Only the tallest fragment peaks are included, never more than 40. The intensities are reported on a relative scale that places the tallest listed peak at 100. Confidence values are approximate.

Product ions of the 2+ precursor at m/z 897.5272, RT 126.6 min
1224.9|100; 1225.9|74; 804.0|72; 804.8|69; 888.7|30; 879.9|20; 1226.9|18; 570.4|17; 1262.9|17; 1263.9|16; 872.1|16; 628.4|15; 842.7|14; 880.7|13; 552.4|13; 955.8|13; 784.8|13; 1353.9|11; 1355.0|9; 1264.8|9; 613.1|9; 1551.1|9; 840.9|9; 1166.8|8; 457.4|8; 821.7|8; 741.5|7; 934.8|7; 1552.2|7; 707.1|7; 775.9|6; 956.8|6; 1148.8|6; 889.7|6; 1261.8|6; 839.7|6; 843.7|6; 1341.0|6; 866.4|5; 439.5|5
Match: ILTLEPTALTIC[Propionamide]PIPK
Estimated confidence: 90%
Calculated mass: 1793.0372 Da | Error: +1.5 ppm | Share of listed intensity explained: 57% | Source protein: Butyrophilin subfamily 3 member A3 (BTN3A3, O00478) | Location: 501-516 | Order taken from the database: T3-L4, P6-A8, P13-I14, P15-K16
Marked peaks: 552.4 = b5-H2O; 570.4 = b5; 613.1 = y11++; 628.4 = y5; 741.5 = y6; 784.8 = y14++; 821.7 = b8-H2O; 839.7 = b8; 842.7 = y7; 843.7 = y7 iso1; 888.7 = precursor-H2O++; 934.8 = b9-H2O; 955.8 = y8; 956.8 = y8 iso1; 1148.8 = b11-H2O; 1166.8 = b11; 1224.9 = y11; 1225.9 = y11 iso1; 1341.0 = b12; 1353.9 = y12; 1355.0 = y12 iso1; 1551.1 = b14; 1552.2 = b14 iso1

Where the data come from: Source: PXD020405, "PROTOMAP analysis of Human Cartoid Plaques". The sample comes from Homo sapiens. Recorded for this sample: material: carotid atherosclerotic plaque tissue; clinical group: carotid atherosclerosis; method: SDS-PAGE in-gel tryptic digest, label-free LC-MS/MS; fraction: gel band 8. For digestion, trypsin was used. Fragment ions were generated by CID. Fragment tolerance: 0.5 m/z.